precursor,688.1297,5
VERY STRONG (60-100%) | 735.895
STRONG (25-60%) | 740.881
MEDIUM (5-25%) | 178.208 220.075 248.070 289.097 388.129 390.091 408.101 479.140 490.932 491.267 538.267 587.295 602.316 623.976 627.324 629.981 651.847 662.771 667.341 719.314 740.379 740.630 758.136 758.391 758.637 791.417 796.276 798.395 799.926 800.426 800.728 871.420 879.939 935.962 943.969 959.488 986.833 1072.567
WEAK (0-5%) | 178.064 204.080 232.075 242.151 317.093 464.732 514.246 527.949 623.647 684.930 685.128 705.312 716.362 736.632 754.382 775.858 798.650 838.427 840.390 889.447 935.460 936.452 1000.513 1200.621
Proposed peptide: C(+57.02)SC(+57.02)APGYKLGDDLLQC(+57.02)QPAVKFPC(+57.02)GRPWR (0.99)
PTMs: carbamidomethylation on C1, carbamidomethylation on C3, carbamidomethylation on C16 and carbamidomethylation on C24
Source protein: Vitamin K-dependent protein C (PROC, A0A1D5QSH6)
Protein's organism: Macaca mulatta
Observed mass: 3435.612 Da
Stretches of unproven order: C1-S2, P5-Y7, G10-D12, P18-A19, P23-R29
Fragment assignments: y7++ (464.732), y8++ +F (538.267), y9++ +K (602.316), y10++ +V (651.847), y12++ +PA (735.895), y12+++ (490.932), y13++ +Q (799.926), y14++ +C(+57.02) (879.939), y15++ +Q (943.969), y16++ +L (1000.513), y16+++ (667.341), y20+++ (800.728), y21+++ +L (838.427), y25+++ (986.833), b2+ +C(+57.02)S (248.070), b3+ +C(+57.02) (408.101), b4+ +A (479.140), b7+ +PGY (796.276), b12++ (662.771), b13++ +L (719.314), b14++ +L (775.858), y13-NH3++ (791.417), y14-NH3++ (871.420), b3-H2O+ (390.091), a2+ (220.075), internal C(+57.02)A-CO (204.080), internal C(+57.02)A (232.075), internal LQ (242.151), internal QC(+57.02) (289.097), y12+++ M+1 (491.267), y13++ M+1 (800.426)

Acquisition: The sample material stems from Macaca mulatta. Enzymatic digestion was performed using trypsin. Fragmentation by HCD; spectra measured on Orbitrap Fusion Lumos.